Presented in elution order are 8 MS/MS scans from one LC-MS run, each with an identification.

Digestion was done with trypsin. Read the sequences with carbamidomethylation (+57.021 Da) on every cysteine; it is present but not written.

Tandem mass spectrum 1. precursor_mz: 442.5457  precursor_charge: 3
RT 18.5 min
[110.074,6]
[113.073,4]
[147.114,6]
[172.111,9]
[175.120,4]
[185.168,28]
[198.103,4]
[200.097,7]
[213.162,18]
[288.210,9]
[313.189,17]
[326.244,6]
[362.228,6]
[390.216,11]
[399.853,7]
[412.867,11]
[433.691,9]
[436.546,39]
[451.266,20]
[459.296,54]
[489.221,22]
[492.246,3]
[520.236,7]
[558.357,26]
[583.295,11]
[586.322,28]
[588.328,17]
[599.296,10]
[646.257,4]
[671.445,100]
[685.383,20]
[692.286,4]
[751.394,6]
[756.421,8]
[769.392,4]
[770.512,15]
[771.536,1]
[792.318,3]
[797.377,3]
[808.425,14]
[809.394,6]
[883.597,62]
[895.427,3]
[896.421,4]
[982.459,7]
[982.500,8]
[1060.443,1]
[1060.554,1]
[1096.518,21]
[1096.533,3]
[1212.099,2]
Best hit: AGTGGSSGYHYLR (confidence 99%)
Mods: none | Mass error: -0.6 ppm | Precursor neutral mass: 1324.615 Da
Peak assignments: 175.120 (y1) | 288.210 (y2) | 451.266 (y3) | 588.328 (y4) | 751.394 (y5) | 808.425 (y6) | 895.427 (y7) | 982.459 (y8) | 520.236 (y9++) | 1096.518 (y10) | 599.296 (y11++) | 436.546 (precursor-H2O+++) | 110.074 (immonium H)

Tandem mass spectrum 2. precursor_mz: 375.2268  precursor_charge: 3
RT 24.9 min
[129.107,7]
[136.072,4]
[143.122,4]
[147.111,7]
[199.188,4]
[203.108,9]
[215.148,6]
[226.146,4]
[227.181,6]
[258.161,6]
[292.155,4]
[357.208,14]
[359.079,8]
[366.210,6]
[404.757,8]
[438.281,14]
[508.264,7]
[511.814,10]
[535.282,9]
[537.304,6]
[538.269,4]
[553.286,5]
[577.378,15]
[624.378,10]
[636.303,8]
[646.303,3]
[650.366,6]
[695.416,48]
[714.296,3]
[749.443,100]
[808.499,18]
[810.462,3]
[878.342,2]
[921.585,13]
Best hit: TTIIASVYKK (confidence 99%)
Mods: none | Mass error: -5.6 ppm | Precursor neutral mass: 1122.659 Da
Peak assignments: 147.111 (y1) | 438.281 (y3) | 624.378 (y5) | 695.416 (y6) | 808.499 (y7) | 404.757 (y7++) | 921.585 (y8) | 511.814 (y9++) | 203.108 (b2)

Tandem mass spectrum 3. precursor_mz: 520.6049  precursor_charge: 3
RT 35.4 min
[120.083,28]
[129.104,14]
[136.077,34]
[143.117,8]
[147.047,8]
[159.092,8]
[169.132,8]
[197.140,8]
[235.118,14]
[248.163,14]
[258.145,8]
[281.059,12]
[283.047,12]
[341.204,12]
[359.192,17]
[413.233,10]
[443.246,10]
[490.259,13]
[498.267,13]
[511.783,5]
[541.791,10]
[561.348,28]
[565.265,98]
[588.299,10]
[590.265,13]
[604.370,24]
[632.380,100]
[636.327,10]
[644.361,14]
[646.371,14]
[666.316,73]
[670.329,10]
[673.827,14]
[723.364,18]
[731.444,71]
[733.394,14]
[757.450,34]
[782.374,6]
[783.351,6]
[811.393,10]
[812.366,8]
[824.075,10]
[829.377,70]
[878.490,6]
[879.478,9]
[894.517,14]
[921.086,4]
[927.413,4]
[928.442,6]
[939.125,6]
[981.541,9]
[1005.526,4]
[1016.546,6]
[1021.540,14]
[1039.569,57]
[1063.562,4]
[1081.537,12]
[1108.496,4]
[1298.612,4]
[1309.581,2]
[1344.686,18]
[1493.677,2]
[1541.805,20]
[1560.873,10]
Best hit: KIYGVAVYTGMETK (confidence 90%)
Mods: none | Mass error: -8.7 ppm | Precursor neutral mass: 1558.793 Da
Peak assignments: 248.163 (y2) | 565.265 (y5) | 666.316 (y6) | 829.377 (y7) | 928.442 (y8) | 561.348 (b5) | 632.380 (b6) | 731.444 (b7) | 894.517 (b8) | 498.267 (b9++) | 129.104 (y1-H2O) | 359.192 (y3-H2O) | 811.393 (y7-H2O) | 812.366 (y7-NH3) | 1081.537 (y10-NH3) | 136.077 (immonium Y)

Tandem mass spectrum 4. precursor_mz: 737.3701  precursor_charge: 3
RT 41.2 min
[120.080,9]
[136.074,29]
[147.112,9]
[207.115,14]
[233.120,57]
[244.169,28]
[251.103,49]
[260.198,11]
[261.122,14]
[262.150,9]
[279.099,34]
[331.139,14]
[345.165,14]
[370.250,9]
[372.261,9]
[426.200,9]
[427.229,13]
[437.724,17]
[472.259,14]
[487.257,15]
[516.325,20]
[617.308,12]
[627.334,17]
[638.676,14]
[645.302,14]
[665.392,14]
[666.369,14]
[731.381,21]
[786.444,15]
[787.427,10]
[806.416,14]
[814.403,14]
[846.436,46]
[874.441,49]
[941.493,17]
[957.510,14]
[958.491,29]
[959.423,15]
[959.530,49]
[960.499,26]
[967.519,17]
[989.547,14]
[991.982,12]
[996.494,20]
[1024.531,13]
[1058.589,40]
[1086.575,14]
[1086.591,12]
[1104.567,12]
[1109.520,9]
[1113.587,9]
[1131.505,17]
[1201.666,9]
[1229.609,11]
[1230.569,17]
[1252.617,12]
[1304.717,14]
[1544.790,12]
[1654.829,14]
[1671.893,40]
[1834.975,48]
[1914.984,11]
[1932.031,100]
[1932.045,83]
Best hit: YDPYTQRVEVLDNTQQLK (confidence 99%)
Mods: none | Mass error: -5.9 ppm | Precursor neutral mass: 2209.088 Da
Peak assignments: 147.112 (y1) | 260.198 (y2) | 516.325 (y4) | 846.436 (y7) | 959.530 (y8) | 1058.589 (y9) | 1671.893 (y14) | 1834.975 (y15) | 1932.031 (y16) | 279.099 (b2) | 370.250 (y3-H2O) | 1914.984 (y16-NH3) | 957.510 (y16-H2O++) | 617.308 (b10-H2O++) | 251.103 (a2) | 261.122 (int. PY) | 136.074 (immonium Y)

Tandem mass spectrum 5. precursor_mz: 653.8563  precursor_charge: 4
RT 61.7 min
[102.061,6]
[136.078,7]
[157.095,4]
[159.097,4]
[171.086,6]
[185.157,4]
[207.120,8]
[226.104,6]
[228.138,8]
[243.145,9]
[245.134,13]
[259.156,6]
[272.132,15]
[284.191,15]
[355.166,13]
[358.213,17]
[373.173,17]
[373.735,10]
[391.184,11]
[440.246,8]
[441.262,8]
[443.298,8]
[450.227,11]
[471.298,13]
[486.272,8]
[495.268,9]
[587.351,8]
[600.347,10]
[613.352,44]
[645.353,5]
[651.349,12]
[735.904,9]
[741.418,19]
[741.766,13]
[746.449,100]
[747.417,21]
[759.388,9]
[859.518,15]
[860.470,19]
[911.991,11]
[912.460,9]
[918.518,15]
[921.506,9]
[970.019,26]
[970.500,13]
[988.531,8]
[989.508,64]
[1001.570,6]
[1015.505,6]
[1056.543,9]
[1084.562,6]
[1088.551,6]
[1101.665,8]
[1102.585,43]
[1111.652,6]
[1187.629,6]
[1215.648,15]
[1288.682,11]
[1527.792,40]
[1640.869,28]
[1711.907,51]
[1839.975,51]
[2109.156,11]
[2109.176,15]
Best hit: STTTIGLVQALGAHLRQNVFACVR (confidence 90%)
Mods: only the fixed ones | Mass error: -2.1 ppm | Precursor neutral mass: 2611.396 Da
Peak assignments: 735.904 (y12++) | 1527.792 (y13) | 1640.869 (y14) | 1711.907 (y15) | 1839.975 (y16) | 970.019 (y17++) | 2109.156 (y19) | 1111.652 (y20++) | 741.418 (y20+++) | 391.184 (b4) | 911.991 (y16-NH3++) | 272.132 (b3-H2O) | 373.173 (b4-H2O) | 486.272 (b5-H2O)

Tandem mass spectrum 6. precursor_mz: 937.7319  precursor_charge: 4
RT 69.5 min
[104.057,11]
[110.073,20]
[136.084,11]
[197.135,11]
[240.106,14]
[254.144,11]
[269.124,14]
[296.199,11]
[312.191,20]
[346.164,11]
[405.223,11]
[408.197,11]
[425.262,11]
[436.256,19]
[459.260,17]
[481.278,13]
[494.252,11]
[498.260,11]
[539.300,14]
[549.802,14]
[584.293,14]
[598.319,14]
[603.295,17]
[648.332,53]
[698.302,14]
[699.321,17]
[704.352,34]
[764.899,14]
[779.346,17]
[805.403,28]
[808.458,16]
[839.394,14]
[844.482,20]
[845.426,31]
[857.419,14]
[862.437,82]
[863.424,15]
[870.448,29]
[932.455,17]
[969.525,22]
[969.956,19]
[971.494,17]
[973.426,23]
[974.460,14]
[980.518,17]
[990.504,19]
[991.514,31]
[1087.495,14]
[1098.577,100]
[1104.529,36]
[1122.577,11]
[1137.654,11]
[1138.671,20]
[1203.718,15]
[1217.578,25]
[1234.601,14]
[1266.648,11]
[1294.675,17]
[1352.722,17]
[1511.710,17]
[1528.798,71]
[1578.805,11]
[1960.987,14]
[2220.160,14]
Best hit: KLHMVNFVEPVGLNYSMFIPTLLNQGTTAQQEK (confidence 90%)
Mods: none | Mass error: -4.8 ppm | Precursor neutral mass: 3746.898 Da
Peak assignments: 603.295 (y5) | 704.352 (y6) | 805.403 (y7) | 862.437 (y8) | 990.504 (y9) | 1104.529 (y10) | 1217.578 (y11) | 1528.798 (y14) | 764.899 (y14++) | 870.448 (b7) | 969.525 (b8) | 1098.577 (b9) | 549.802 (b9++) | 598.319 (b10++) | 1294.675 (b11) | 1578.805 (b14) | 980.518 (b17++) | 2220.160 (b19) | 845.426 (y8-NH3) | 973.426 (y9-NH3) | 1087.495 (y10-NH3) | 1511.710 (y14-NH3) | 971.494 (b17-H2O++) | 312.191 (int. IPT) | 459.260 (int. FIPT) | 481.278 (int. PVGLN) | 110.073 (immonium H)

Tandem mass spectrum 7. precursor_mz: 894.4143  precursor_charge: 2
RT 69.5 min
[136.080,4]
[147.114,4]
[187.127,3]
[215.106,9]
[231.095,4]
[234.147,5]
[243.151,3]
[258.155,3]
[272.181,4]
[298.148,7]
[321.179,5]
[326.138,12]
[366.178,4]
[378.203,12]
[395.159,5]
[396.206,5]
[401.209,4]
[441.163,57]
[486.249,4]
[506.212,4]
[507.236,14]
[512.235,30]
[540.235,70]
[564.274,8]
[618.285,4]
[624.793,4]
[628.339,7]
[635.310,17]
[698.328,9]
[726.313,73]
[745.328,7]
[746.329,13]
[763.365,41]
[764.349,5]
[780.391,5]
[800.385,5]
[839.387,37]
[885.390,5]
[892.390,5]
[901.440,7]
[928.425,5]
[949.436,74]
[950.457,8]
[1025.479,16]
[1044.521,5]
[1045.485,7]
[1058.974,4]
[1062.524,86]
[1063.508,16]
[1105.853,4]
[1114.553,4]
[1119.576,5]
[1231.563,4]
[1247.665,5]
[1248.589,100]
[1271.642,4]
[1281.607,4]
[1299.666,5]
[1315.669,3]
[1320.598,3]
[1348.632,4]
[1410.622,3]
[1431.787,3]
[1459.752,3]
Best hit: [-17.0265]-QDVDVWLWQQEGSSK (confidence 99%)
Mods: cyclisation to pyroglutamate on the N-terminus | Mass error: -1.2 ppm | Precursor neutral mass: 1786.814 Da
Peak assignments: 147.114 (y1) | 234.147 (y2) | 321.179 (y3) | 378.203 (y4) | 507.236 (y5) | 635.310 (y6) | 763.365 (y7) | 949.436 (y8) | 1062.524 (y9) | 1248.589 (y10) | 624.793 (y10++) | 326.138 (b3) | 441.163 (b4) | 540.235 (b5) | 726.313 (b6) | 839.387 (b7) | 1025.479 (b8) | 1281.607 (b10) | 1410.622 (b11) | 618.285 (y6-NH3) | 746.329 (y7-NH3) | 1044.521 (y9-H2O) | 1045.485 (y9-NH3) | 1231.563 (y10-NH3) | 298.148 (a3) | 512.235 (a5) | 698.328 (a6) | 885.390 (precursor-H2O++) | 215.106 (int. DV) | 486.249 (int. WLW)

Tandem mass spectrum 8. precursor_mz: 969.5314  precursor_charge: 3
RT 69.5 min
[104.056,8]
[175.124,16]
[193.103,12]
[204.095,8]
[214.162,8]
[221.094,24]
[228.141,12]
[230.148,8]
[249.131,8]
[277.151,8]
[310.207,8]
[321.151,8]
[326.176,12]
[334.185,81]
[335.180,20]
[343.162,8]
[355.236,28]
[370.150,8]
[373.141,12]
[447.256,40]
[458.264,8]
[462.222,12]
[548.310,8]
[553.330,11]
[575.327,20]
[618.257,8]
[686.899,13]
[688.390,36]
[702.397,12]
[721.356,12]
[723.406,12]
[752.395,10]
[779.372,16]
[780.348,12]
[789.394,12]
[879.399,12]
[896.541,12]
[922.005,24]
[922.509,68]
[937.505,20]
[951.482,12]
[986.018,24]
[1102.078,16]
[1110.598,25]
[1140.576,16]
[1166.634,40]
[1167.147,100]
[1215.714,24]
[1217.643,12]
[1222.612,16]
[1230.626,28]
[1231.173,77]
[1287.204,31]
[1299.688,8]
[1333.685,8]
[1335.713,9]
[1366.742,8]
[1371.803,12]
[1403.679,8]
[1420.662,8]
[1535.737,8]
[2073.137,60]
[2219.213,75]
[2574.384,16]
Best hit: GYLLQIFTKPMQDRPTLFLEVIQR (confidence 90%)
Mods: none | Mass error: -5.7 ppm | Precursor neutral mass: 2905.572 Da
Peak assignments: 175.124 (y1) | 1215.714 (y10) | 1371.803 (y11) | 922.005 (y15++) | 986.018 (y16++) | 2219.213 (y18) | 1166.634 (y19++) | 1230.626 (y20++) | 1287.204 (y21++) | 221.094 (b2) | 334.185 (b3) | 447.256 (b4) | 575.327 (b5) | 688.390 (b6) | 1535.737 (b13) | 1366.742 (b23++) | 702.397 (b12-NH3++) | 193.103 (a2) | 355.236 (int. LLQ) | 104.056 (immonium M) | 1167.147 (y19++ iso1)